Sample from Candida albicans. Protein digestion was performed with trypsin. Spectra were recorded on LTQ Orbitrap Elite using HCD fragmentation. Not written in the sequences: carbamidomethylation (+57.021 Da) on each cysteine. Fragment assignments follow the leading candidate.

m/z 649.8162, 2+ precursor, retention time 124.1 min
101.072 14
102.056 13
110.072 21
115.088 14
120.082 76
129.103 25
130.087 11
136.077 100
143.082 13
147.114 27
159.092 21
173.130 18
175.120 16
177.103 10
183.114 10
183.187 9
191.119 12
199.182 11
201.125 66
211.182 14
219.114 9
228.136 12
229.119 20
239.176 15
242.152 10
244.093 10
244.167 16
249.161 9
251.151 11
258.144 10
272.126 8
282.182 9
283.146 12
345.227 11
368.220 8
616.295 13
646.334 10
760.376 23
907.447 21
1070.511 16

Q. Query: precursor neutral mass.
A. It comes to 1297.618 Da, via (m/z − 1.00728) × 2.

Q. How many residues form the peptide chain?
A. Residues: 10.

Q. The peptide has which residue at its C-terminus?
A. R, arginine.

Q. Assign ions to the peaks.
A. {"y1": 175.120, "y3": 345.227, "y5": 646.334, "y6": 760.376, "y7": 907.447, "y8": 1070.511, "b2": 229.119, "a2": 201.125, "F immonium": 120.082, "Y immonium": 136.077, "W immonium": 159.092}

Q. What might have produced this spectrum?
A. DIYFNWDVAR
Probability correct: 0.99

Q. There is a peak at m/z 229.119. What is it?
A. Peak at m/z 229.119, assigned b2: the first 2 residues (DI), charge 1+.

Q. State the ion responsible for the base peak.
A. m/z 136.077 is identified as Y immonium, representing the immonium ion of tyrosine.

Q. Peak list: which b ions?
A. b2.